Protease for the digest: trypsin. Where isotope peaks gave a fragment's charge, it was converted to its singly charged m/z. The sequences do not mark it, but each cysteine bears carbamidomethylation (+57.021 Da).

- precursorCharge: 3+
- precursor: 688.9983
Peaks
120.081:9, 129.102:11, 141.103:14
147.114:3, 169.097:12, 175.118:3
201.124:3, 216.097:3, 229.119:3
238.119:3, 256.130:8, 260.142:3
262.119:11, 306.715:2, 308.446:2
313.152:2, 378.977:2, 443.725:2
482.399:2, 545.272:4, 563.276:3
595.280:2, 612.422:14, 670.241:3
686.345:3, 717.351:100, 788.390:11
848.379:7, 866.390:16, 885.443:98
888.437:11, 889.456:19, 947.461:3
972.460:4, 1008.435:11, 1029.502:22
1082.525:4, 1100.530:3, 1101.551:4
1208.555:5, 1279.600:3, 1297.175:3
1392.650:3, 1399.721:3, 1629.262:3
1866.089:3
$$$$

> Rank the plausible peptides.
FNTSLSTDVAGSPAPSQTER
Confidence: 0.99

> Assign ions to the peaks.
y1 175.118 | y6 717.351 | y7 788.390 | y8 885.443 | y9 972.460 | y10 1029.502 | y11 1100.530 | b2 262.119 | b5 563.276 | b8 866.390 | y11-H2O 1082.525 | b5-H2O 545.272 | b8-H2O 848.379 | int PA-CO 141.103 | int PA 169.097 | int SL 201.124 | int NT 216.097 | int SPA-H2O 238.119 | int SPA 256.130 | int PSQ 313.152 | imm. F 120.081

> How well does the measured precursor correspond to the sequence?
A theoretical m/z of 688.9993 puts the error at -1.4 ppm.

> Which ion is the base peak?
Assignment for m/z 717.351: y6, i.e. the last 6 residues (PSQTER), charge 1+.

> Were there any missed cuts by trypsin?
Missed cleavages: none.

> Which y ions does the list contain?
y1, y6, y7, y8, y9, y10 and y11.